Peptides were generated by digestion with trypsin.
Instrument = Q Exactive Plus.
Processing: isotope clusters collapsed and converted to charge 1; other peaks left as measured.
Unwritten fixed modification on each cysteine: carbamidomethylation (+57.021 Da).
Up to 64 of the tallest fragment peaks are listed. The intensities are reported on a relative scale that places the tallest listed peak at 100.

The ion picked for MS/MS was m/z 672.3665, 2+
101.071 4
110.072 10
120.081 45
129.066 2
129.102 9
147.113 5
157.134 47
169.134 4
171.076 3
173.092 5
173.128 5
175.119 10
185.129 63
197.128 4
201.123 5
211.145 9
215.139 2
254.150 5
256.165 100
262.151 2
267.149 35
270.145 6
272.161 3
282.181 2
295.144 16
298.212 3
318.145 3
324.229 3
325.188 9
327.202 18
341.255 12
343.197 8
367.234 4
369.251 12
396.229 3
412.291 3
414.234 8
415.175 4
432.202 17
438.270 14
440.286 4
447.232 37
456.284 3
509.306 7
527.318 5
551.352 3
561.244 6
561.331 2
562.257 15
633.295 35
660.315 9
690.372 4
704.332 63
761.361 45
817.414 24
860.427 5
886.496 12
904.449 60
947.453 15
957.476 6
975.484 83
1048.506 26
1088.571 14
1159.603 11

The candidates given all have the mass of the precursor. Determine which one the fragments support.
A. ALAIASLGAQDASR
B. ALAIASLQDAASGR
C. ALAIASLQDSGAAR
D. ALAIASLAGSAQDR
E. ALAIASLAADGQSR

Chosen: E (ALAIASLAADGQSR).

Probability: 0.99
Marked peaks: y1 = 175.119, y2 = 262.151, y4 = 447.232, y5 = 562.257, y6 = 633.295, y7 = 704.332, y8 = 817.414, y9 = 904.449, y10 = 975.484, y11 = 1088.571, y12 = 1159.603, b2 = 185.129, b3 = 256.165, b4 = 369.251, b5 = 440.286, b6 = 527.318, y10-18 = 957.476, b6-18 = 509.306, a2 = 157.134, a4 = 341.255, a5 = 412.291, int SL-28 = 173.128, int SL = 201.123, int IAS-18 = 254.150, int IAS = 272.161, int LAI = 298.212, int AIAS = 343.197, imm Q = 101.071